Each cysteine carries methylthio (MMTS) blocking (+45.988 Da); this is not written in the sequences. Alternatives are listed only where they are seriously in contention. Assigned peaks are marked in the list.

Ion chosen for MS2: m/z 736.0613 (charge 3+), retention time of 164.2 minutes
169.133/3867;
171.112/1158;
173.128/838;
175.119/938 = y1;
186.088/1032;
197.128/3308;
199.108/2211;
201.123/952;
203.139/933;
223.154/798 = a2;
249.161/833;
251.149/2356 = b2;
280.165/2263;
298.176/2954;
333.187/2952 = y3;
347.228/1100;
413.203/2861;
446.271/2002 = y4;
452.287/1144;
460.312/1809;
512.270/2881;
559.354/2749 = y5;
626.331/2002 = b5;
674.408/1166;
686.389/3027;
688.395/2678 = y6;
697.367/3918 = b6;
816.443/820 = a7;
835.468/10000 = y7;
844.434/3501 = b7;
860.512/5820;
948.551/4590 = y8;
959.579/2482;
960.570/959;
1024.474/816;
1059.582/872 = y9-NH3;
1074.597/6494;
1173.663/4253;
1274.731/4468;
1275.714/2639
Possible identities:
#1 HLIFDAFTGQQLFELIGTR | 99%
Formula: C103H156N26O28
Calculated monoisotopic mass: 2205.1582 Da
Backbone bonds with an ion: 11 of 18
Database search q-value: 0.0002
Protein: COMPASS component SWD2 (SWD2, P36104)
Residues whose order the peaks leave open: H1-L2, I3-D5, T8-Q11, G17-T18

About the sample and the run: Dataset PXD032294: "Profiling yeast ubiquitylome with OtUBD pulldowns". Origin (species): Saccharomyces cerevisiae. Experimental condition: material: whole cell lysate, affinity pulldown eluate; medium: YPD; time: mid-exponential phase. Proteolysis was carried out with trypsin. MS/MS acquired on Q Exactive.